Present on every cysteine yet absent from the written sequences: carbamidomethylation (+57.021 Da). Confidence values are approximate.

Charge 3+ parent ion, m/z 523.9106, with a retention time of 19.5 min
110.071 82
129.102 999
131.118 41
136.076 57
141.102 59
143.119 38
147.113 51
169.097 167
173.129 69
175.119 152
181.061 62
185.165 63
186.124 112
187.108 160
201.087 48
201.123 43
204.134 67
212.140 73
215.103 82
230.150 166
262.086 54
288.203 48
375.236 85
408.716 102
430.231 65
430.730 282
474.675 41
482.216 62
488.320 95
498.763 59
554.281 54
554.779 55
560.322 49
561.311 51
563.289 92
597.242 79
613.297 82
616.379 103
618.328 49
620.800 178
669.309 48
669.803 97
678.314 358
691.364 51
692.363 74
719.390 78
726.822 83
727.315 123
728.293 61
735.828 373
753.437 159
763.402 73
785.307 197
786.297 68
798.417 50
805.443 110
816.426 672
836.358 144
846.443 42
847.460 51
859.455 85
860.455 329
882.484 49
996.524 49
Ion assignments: 175.119 (y1 +R), 288.203 (y2 +I), 860.455 (y8), 430.730 (y8 2+), 563.289 (y10 2+ +HQ), 620.800 (y11 2+ +D), 554.281 (y10-H2O 2+), 554.779 (y10-NH3 2+), 110.071 (immonium H)
Best hit: EEADHQVDVSDGIR
Confidence in the match: highly likely
Runners-up: none found
PTMs: none | Calculated mass: 1568.7067 Da | Mass error: +2.1 ppm | Explained intensity: 17% | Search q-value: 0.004 | From protein: Guanine nucleotide exchange factor DBS (Mcf2l, Q64096) | Organism: Mus musculus | Neutral mass: 1568.710 Da

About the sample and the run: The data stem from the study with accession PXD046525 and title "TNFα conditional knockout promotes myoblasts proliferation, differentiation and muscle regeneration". The sample derives from Mus musculus. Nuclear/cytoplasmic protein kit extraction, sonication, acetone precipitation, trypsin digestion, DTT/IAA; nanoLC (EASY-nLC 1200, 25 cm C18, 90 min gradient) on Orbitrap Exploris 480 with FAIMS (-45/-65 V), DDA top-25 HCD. Conditions of this sample: material: primary myoblasts; genotype: floxed control (Tnf flox); time: 2 days differentiation; extract: nuclear protein fraction. Digestion protease: trypsin. The mass spectrometer used was Orbitrap Exploris 480, with HCD as the fragmentation method.